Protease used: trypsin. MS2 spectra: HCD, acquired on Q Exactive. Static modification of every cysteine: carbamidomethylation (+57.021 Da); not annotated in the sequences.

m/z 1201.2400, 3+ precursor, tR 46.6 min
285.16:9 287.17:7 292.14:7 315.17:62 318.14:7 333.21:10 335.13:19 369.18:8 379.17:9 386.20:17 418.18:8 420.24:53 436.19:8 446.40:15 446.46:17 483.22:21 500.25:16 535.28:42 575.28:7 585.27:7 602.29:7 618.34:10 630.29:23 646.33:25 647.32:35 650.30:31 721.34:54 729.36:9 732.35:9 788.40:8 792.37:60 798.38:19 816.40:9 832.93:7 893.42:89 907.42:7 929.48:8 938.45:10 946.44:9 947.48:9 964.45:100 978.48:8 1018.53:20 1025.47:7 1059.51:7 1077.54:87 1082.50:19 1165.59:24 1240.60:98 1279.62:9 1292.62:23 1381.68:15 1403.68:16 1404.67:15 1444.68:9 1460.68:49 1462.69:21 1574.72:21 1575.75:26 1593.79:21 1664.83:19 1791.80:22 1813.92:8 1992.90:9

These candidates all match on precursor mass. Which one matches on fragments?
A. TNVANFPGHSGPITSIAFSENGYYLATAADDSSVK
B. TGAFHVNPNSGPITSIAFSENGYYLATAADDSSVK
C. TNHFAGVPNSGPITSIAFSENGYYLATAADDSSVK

A, TNVANFPGHSGPITSIAFSENGYYLATAADDSSVK. Totals of matched b and y ions: 24 for A, 20 for B and 20 for C.

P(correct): 99%
Explained peaks:
964.45,y10
1240.60,y12
893.42,y9
1077.54,y11
315.17,b3
792.37,y8
721.34,y7
420.24,y4
1460.68,y14
535.28,y5
647.32,b6
650.30,y6
1292.62,b13
630.29,b6-NH3
1574.72,y15
1462.69,b15-H2O
483.22,b5-NH3
1593.79,b16
335.13,internal NGY
1664.83,b17
1082.50,b11
386.20,b4
500.25,b5
1403.68,y13
333.21,y3
938.45,b9
946.44,y10-H2O
379.17,internal PGHS
285.16,internal NVA
732.35,b15-NH3(2+)
788.40,b16-H2O(2+)
369.18,b4-NH3
436.19,internal PGHSG
287.17,a3
1025.47,b10
1059.51,y11-H2O
292.14,internal PGH
832.93,b17(2+)